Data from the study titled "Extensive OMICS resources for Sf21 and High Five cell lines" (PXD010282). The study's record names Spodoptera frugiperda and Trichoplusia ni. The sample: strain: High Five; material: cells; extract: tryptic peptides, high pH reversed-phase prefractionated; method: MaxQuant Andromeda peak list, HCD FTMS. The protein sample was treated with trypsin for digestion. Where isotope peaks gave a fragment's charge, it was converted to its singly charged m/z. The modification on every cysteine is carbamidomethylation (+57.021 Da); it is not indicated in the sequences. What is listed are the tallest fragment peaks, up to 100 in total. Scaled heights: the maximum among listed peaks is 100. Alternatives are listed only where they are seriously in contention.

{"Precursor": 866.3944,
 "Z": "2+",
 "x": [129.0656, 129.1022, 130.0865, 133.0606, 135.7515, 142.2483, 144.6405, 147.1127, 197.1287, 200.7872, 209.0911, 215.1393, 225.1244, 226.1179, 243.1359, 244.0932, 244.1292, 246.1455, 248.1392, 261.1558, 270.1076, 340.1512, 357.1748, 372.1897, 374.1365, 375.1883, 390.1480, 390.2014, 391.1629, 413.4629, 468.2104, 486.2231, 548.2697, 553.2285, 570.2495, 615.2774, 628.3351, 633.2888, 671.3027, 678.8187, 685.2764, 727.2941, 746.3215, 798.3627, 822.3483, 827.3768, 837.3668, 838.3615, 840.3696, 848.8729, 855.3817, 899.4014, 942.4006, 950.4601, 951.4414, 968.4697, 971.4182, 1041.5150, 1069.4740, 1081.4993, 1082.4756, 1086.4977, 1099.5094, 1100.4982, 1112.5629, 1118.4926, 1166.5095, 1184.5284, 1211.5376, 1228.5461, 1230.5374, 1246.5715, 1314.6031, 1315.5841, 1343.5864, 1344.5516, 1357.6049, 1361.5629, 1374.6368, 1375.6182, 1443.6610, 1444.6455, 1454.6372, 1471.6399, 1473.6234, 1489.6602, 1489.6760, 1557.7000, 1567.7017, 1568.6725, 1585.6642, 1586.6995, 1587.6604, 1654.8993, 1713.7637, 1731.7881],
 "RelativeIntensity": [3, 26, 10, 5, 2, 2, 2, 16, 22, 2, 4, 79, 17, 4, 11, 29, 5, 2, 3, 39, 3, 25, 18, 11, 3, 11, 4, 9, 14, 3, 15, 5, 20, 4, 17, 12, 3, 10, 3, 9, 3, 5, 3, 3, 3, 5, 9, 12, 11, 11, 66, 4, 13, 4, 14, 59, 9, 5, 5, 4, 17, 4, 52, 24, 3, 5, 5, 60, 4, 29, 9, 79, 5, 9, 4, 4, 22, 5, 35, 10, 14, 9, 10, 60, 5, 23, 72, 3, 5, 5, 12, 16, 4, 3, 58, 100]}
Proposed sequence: EIDQFMLGLDGTENK and a sodium ion in place of a proton (+21.982 Da), position not fixed by the fragments (prob. 90%)
Ions assigned: y1 = 147.1127; y2 = 261.1558; y3 = 390.2014; y5 = 548.2697; y6 = 685.2764; y7 = 798.3627; y8 = 855.3817; y9 = 968.4697; y10 = 1099.5094; y11 = 1246.5715; y12 = 1374.6368; y13 = 1489.6602; b2 = 243.1359; b4 = 486.2231; b5 = 633.2888; b10 = 1184.5284; b13 = 1471.6399; y1-H2O = 129.1022; y1-NH3 = 130.0865; y2-NH3 = 244.1292; y3-H2O = 372.1897; y8-H2O = 837.3668; y8-NH3 = 838.3615; y9-H2O = 950.4601; y9-NH3 = 951.4414; y10-H2O = 1081.4993; y10-NH3 = 1082.4756; y12-NH3 = 1357.6049; y12-H2O²⁺ = 678.8187; b2-H2O = 225.1244; b3-H2O = 340.1512; b4-H2O = 468.2104; b5-H2O = 615.2774; b6-H2O = 746.3215; b10-H2O = 1166.5095; b14-NH3 = 1568.6725; a2 = 215.1393; prec = 1731.7881; int. DQ = 244.0932; int. IDQ = 357.1748; int. DQF = 391.1629